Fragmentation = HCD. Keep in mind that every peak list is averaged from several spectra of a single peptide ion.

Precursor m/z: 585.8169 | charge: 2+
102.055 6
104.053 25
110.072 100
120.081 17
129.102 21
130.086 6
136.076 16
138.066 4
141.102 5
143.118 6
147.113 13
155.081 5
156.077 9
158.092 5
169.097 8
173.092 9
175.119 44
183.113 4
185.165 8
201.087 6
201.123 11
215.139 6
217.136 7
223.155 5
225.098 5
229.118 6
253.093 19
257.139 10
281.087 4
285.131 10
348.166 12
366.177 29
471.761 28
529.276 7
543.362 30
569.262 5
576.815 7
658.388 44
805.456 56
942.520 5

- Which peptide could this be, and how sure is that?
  {"LDHFDGVLVR": 0.99}

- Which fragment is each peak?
  Imm-H at 110.072, Imm-F at 120.081, y1-NH3 at 158.092, y1 at 175.119, a2 at 201.123, internal DH-CO at 225.098, b2 at 229.118, internal DH at 253.093, internal HF-CO at 257.139, internal HF at 285.131, b3-H2O at 348.166, b3 at 366.177, y8²⁺ at 471.761, y9²⁺ at 529.276, y5 at 543.362, parent-H2O²⁺ at 576.815, y6 at 658.388, y7 at 805.456, y8 at 942.520

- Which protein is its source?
  Probable diguanylate cyclase DgcQ (dgcQ, P76330), residues 334 to 343.

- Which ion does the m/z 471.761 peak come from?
  m/z 471.761 corresponds to y8²⁺, i.e. the last 8 residues (HFDGVLVR), charge 2+.